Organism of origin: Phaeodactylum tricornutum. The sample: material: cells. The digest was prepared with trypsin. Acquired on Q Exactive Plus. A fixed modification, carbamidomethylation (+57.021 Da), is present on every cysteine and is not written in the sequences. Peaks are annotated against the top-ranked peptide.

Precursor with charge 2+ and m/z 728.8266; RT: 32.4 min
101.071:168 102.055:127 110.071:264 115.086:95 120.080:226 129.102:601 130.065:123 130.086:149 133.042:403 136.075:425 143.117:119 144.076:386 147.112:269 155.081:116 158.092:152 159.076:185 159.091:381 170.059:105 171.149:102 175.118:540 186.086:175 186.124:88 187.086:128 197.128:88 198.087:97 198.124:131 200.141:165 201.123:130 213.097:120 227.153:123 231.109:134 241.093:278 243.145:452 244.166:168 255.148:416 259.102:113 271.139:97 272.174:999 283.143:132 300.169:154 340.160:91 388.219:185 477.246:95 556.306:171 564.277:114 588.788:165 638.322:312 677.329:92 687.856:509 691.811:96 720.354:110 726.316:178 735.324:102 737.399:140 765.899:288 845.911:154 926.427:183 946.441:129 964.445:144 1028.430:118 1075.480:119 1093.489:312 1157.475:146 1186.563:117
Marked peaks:
147.112 y(1) +K
477.246 y(4) +GCL
564.277 y(5) +S
1028.430 y(9)
1157.475 y(10) +E
300.169 b(2) +WI
129.102 y(1)-H2O
130.086 y(1)-NH3
272.174 a(2)
102.055 E immonium
133.042 C(cam) immonium
159.091 W immonium
First choice: WIESETM[Oxidation]SGCLK
Certainty: highly likely, 90%
Chemical formula: C61H97N15O22S2
Theoretical neutral mass: 1455.6374 Da
Error: +0.9 ppm
Intensity explained: 27%
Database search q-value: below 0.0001
From protein: 1,3-beta-glucan synthase (BGS1, B7FQP6)
Protein positions: 981-992
Protein's organism: Phaeodactylum tricornutum
Observed mass: 1455.639 Da
Residues whose order the peaks leave open: W1-I2, S4-M7, G9-L11